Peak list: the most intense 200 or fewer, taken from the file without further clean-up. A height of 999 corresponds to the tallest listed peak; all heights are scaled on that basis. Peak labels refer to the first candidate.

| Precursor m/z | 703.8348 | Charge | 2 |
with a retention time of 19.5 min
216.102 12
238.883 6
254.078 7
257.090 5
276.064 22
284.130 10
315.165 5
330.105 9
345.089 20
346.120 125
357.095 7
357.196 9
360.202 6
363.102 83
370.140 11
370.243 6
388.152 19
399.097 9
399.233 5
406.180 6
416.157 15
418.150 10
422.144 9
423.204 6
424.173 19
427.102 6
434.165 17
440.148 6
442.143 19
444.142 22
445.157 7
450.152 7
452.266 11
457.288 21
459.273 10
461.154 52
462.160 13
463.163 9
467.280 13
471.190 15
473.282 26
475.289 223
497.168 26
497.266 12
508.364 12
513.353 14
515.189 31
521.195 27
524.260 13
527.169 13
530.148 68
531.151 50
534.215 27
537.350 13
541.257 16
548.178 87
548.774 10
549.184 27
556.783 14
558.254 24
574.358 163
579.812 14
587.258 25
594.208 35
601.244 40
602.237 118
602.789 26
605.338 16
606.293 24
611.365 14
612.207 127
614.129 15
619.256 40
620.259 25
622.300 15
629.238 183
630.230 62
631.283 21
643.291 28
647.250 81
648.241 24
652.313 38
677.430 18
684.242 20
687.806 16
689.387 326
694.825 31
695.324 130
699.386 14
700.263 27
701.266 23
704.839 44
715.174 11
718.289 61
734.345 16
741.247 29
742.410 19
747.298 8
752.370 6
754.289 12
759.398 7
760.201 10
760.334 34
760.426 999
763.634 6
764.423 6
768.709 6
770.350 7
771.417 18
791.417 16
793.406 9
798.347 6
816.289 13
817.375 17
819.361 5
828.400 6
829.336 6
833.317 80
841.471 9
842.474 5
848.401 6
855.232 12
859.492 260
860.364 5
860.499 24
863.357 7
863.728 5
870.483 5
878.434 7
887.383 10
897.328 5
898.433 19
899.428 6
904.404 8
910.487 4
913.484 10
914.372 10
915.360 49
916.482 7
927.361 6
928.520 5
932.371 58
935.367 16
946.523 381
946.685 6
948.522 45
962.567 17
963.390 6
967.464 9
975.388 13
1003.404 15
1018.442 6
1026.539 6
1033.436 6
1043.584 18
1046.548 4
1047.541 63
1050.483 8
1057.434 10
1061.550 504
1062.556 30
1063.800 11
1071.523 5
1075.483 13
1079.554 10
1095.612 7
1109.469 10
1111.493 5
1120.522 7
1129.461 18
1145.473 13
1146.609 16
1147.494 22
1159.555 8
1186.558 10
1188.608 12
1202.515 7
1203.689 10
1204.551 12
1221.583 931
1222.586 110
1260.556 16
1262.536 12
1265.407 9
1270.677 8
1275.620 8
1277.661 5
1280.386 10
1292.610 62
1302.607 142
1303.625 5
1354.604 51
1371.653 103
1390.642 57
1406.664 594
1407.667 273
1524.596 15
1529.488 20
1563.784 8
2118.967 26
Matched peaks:
| m/z | ion |
|---|---|
| 276.064 | C[Carbamidomethyl]D internal |
| 315.165 | VSQ internal |
| 346.120 | b3 |
| 475.289 | y4 |
| 548.178 | b5 |
| 549.184 | b5 iso1 |
| 574.358 | y5 |
| 602.789 | y11-NH3++ |
| 619.256 | a6 |
| 620.259 | a6 iso1 |
| 629.238 | b6-H2O |
| 630.230 | b6-NH3 |
| 647.250 | b6 |
| 689.387 | y6 |
| 694.825 | p-H2O++ |
| 695.324 | p-NH3++ |
| 718.289 | b7 |
| 742.410 | y7-H2O |
| 760.426 | y7 |
| 816.289 | b8-NH3 |
| 833.317 | b8 |
| 841.471 | y8-H2O |
| 842.474 | y8-H2O iso1 |
| 859.492 | y8 |
| 860.499 | y8 iso1 |
| 914.372 | b9-H2O |
| 915.360 | b9-NH3 |
| 928.520 | y9-H2O |
| 932.371 | b9 |
| 946.523 | y9 |
| 1061.550 | y10 |
| 1062.556 | y10 iso1 |
| 1129.461 | b11-H2O |
| 1204.551 | y11-NH3 |
| 1221.583 | y11 |
| 1222.586 | y11 iso1 |
| 1260.556 | b12 |
| 1292.610 | y12 |
| 1406.664 | p |
| 1407.667 | p iso1 |
Likeliest peptide: NAC[Carbamidomethyl]DSVADVSQLK (high, 99%)
Theoretical neutral mass: 1405.6507 Da

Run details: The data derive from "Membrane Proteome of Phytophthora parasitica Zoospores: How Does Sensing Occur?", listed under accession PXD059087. The sample originates from Phytophthora nicotianae. Experimental condition: material: zoospore flagella membrane fraction; time: zoospore stage; medium: V8 liquid medium, then 2% water agar for 7 days, zoospores released in water; extract: membrane-enriched (Mem-PER), SDS-PAGE gel band in-gel tryptic digest. Cleavage enzyme: trypsin. Which instrument? timsTOF Pro.